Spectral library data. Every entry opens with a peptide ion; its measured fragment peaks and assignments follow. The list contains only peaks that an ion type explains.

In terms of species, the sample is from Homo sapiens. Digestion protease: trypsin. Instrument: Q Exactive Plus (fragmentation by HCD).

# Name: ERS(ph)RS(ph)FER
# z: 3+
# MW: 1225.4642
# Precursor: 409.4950
peak_mz	abundance	assignment
102.055	21	a1
112.087	50	Imm-R-NH3
120.081	46	Imm-F
158.092	20	y1-NH3
175.119	100	y1
256.140	20	b4-H3PO4^2+
268.140	15	b2-H2O
269.123	22	b2-NH3
286.150	24	b2
304.161	43	y2
376.835	9	p-H3PO4^3+
451.230	47	y3
520.251	23	y4-H3PO4
Confidence: high, 99%

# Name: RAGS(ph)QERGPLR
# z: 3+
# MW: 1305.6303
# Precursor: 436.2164
peak_mz	abundance	assignment
102.055	15	Imm-E
112.087	28	Imm-R-NH3
155.082	5	int. GP
157.108	12	y1-H2O
158.092	24	y1-NH3
175.119	100	y1
193.131	10	y3^2+
211.117	5	b2-NH3
228.145	4	b2
285.166	13	b3
286.149	4	int. ER
288.202	11	y2
291.180	4	y5-NH3^2+
299.693	11	y5^2+
354.187	15	b4-H3PO4
384.200	22	b7-H3PO4^2+
385.254	21	y3
403.558	93	p-H3PO4^3+
412.708	28	b8-H3PO4^2+
425.249	5	y4-NH3
442.277	53	y4
482.246	12	b5-H3PO4
491.264	11	y9-H3PO4^2+
517.778	5	b10-H3PO4^2+
526.783	29	y10-H3PO4^2+
611.286	5	b6-H3PO4
Confidence: high, 99%

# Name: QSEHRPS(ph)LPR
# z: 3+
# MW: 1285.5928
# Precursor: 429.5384
peak_mz	abundance	assignment
101.071	26	a1
102.055	36	Imm-E
110.071	59	Imm-H
112.087	43	Imm-R-NH3
158.092	9	y1-NH3
175.119	51	y1
198.087	23	b2-H2O
199.071	10	b2-NH3
254.159	6	y2-H2O
255.144	46	y2-NH3
272.171	52	y2
294.167	9	int. HR
311.142	21	b5-NH3^2+
314.828	9	y7^3+
327.129	20	b3-H2O
354.220	44	y6-H3PO4^2+
385.252	12	y3
396.877	33	p-H3PO4^3+
397.209	44	p-H3PO4^3+ 13C
422.747	100	y7-H3PO4^2+
423.533	8	p-H2O^3+
454.281	30	y4-H3PO4
465.170	21	b4-NH3
487.268	46	y8-H3PO4^2+
530.785	71	y9-H3PO4^2+
551.328	93	y5-H3PO4
621.271	9	b5-NH3
Confidence: fairly high, 90%
Competing matches: QS(ph)EHRPSLPR (very low, 5%)